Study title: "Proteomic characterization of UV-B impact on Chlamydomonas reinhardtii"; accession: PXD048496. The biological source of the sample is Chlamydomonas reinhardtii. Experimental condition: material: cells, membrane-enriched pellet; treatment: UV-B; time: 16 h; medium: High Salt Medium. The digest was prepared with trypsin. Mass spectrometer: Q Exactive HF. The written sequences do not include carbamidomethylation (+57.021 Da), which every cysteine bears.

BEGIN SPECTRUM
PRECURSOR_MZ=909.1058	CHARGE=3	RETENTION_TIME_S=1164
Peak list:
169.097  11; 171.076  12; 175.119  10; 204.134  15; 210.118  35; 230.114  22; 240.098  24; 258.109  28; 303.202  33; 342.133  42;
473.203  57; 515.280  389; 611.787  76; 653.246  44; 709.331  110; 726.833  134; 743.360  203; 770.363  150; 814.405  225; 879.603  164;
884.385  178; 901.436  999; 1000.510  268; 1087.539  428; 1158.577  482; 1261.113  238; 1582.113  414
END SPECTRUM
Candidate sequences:
#1 [+27.9949]-AASSQVHSDKDLSNVASVSAGGNPDVGK (confidence 40%)
#2 none of these (confidence 60%)
Measured neutral mass: 2724.296 Da
Fragment annotation: y(2) (204.134); y(3) (303.202); y(5) (515.280); y(8) (743.360); y(9) (814.405); y(10) (901.436); y(11) (1000.510); y(12) (1087.539); y(13) (1158.577); b(2) (171.076); b(3) (258.109); b(5) (473.203); b(7) (709.331); b(3)-H2O (240.098); a(3) (230.114)